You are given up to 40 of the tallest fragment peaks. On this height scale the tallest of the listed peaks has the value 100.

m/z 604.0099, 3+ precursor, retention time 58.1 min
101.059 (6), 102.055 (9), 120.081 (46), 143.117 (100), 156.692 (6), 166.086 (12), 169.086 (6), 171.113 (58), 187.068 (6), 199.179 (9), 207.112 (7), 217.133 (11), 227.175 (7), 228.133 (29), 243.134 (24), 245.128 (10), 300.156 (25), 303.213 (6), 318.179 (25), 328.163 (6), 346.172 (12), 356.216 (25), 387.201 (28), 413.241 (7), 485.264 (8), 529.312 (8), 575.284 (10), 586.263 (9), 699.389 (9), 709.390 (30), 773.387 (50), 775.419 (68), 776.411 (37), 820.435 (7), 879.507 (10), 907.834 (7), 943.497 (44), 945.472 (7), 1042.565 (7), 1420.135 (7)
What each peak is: y(2) +KR at 303.213, y(4) +PE at 529.312, y(6) +PM(+15.99) at 773.387, y(6)^2 at 387.201, y(8) +GI at 943.497, y(9) +V at 1042.565, y(12)^2 +LEL at 699.389, b(2) +AV at 171.113, b(3) +E at 300.156, b(4) +L at 413.241, y(8)-CH4SO at 879.507, a(2) at 143.117, internal-LL-CO at 199.179, internal-LL at 227.175, internal-EL at 243.134, internal-ELL at 356.216, immonium E at 102.055
Peptide call: AVELLELVGIPM(+15.99)PEKR
Conf.: 99%
Modified residues: oxidation on M12
Precursor mass error: +0.5 ppm
Intensity explained: 53%
Cleavages seen: 8 of 15
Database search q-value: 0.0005
Neutral mass: 1809.008 Da

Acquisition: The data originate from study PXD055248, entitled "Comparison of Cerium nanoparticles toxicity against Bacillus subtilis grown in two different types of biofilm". Derived from Bacillus subtilis. Sample details: strain: NCIB3610. Digestion protease: trypsin. The spectra were recorded on Q Exactive.